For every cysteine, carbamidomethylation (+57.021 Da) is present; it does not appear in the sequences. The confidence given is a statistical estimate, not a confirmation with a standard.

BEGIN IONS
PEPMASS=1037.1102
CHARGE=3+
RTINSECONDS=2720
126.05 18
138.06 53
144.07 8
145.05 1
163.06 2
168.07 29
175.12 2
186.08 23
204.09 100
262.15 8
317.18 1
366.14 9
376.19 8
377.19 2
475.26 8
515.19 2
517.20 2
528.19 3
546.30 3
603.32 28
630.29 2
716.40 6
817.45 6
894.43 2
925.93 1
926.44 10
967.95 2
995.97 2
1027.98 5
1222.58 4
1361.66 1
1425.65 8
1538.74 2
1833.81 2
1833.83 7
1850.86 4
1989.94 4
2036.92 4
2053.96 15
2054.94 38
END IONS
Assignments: 138.06: HexNAc fragment, 144.07: HexNAc fragment, 168.07: HexNAc-2H2O, 175.12: y1, 186.08: HexNAc-H2O, 204.09: HexNAc, 262.15: y2, 366.14: HexHexNAc, 376.19: y3, 475.26: y4, 517.20: b4, 528.19: Hex2HexNAc, 546.30: y5, 603.32: y6, 630.29: b5, 716.40: y7, 817.45: y8, 926.44: Y0++, 1027.98: Y1++, 1222.58: y12, 2054.94: Y1
Proposed peptide: WTNDLGSN[+1257.4494]M[+15.9949]TIGAVNSR (prob. 0.90)
Modified residues: an N-glycan of composition HexNAc3Hex4 on N8 and oxidation on M9; Chemical formula: C124H201N27O63S; Theoretical neutral mass: 3108.3075 Da; Error: +0.4 ppm; Protein match: Avidin (AVD, P02701); Observed mass: 3108.309 Da

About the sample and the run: Organisms in this study: Homo sapiens and Mus musculus. The protease here was trypsin. The measurements were made on Q Exactive.